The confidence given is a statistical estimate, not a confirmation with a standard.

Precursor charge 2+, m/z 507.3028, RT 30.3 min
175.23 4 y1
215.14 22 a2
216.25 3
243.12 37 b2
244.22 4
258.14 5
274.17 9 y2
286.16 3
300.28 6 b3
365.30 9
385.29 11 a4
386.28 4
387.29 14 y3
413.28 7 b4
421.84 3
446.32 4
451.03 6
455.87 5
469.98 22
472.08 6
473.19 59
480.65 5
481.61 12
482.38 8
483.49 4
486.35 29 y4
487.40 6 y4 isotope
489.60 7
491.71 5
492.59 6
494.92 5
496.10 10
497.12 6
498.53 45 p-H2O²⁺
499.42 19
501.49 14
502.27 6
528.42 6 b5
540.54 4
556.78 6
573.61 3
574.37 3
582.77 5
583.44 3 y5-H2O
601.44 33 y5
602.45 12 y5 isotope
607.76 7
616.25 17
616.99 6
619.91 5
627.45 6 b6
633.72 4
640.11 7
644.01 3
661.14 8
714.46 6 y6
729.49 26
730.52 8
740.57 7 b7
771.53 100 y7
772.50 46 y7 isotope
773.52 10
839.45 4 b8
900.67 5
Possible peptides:
1. LEGLDVLVR, probability 99%
Modifications: none
Chemical formula: C45H80N12O14
Precursor error: -0.6 ppm
Cleavages seen: 7 of 8
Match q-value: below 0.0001
Precursor neutral mass: 1012.591 Da
Order not shown by the fragments: L1-E2

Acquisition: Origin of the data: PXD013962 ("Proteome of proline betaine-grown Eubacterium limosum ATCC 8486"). The biological source of the sample is Eubacterium limosum. Experimental condition: strain: ATCC 8486; material: cells; medium: defined medium with 50 mM proline betaine; treatment: growth substrate proline betaine. Enzyme used for proteolysis: trypsin. Spectra from Orbitrap Fusion. Fragment masses are of low resolution, good to about 0.5 m/z.